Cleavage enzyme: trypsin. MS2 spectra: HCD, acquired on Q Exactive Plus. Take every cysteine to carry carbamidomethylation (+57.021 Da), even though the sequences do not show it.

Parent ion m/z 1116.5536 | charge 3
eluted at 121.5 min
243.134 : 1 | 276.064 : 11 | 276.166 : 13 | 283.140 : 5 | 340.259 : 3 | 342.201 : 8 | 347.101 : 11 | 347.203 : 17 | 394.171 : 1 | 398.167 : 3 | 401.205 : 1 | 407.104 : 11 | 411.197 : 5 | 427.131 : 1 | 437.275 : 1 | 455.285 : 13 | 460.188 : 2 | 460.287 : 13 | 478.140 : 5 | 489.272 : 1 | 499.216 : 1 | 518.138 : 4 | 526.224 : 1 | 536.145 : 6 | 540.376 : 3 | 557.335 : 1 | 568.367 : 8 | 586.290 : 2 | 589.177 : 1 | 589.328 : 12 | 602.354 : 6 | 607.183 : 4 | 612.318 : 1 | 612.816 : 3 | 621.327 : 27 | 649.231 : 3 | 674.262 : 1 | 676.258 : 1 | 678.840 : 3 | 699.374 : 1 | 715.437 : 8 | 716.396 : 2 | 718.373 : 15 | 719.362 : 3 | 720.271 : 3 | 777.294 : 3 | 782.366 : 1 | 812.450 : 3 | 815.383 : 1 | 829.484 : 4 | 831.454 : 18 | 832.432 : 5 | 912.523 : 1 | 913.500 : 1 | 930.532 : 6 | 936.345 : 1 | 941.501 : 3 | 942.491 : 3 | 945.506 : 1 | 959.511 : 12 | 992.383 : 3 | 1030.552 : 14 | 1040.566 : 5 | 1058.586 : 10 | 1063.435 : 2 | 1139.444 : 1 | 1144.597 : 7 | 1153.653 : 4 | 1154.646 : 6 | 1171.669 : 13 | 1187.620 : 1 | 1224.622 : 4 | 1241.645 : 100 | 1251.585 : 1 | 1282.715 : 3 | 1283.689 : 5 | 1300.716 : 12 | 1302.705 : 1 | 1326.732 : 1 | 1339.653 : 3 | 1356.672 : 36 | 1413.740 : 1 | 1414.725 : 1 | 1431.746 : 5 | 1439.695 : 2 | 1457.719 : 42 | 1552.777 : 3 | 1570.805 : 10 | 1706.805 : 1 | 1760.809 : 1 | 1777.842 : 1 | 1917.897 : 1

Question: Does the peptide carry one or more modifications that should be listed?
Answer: No, there is none to report.

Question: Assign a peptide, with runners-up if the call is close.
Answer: LLLDLFNTQIEMCDALTDPNAQLEELATR
Estimated confidence: confident, 99%
Runners-up: none

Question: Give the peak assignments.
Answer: 243.134 is internal IE; 276.064 is internal CD; 276.166 is y2; 283.140 is internal PNA; 340.259 is b3; 342.201 is internal LLD; 347.101 is internal CDA; 347.203 is y3; 398.167 is internal DPNA; 401.205 is internal DALT; 407.104 is internal MCD; 411.197 is internal PNAQ; 437.275 is b4-H2O; 455.285 is b4; 460.188 is internal CDAL; 460.287 is y4; 478.140 is internal MCDA; 489.272 is internal LDLF; 536.145 is internal EMCD; 540.376 is a5; 568.367 is b5; 589.328 is y5; 612.318 is y11-H2O^2+; 612.816 is y11-NH3^2+; 621.327 is y11^2+; 678.840 is y12^2+; 715.437 is b6; 718.373 is y6; 812.450 is b7-NH3; 829.484 is b7; 831.454 is y7; 912.523 is b8-H2O; 913.500 is b8-NH3; 930.532 is b8; 941.501 is y8-H2O; 942.491 is y8-NH3; 959.511 is y8; 1030.552 is y9; 1040.566 is b9-H2O; 1058.586 is b9; 1144.597 is y10; 1153.653 is b10-H2O; 1154.646 is b10-NH3; 1171.669 is b10; 1224.622 is y11-NH3; 1241.645 is y11; 1251.585 is y22-NH3^2+; 1282.715 is b11-H2O; 1283.689 is b11-NH3; 1300.716 is b11; 1339.653 is y12-NH3; 1356.672 is y12; 1413.740 is b12-H2O; 1414.725 is b12-NH3; 1431.746 is b12; 1439.695 is y13-H2O; 1457.719 is y13; 1552.777 is y14-H2O; 1570.805 is y14; 1706.805 is b14; 1760.809 is b15-NH3; 1777.842 is b15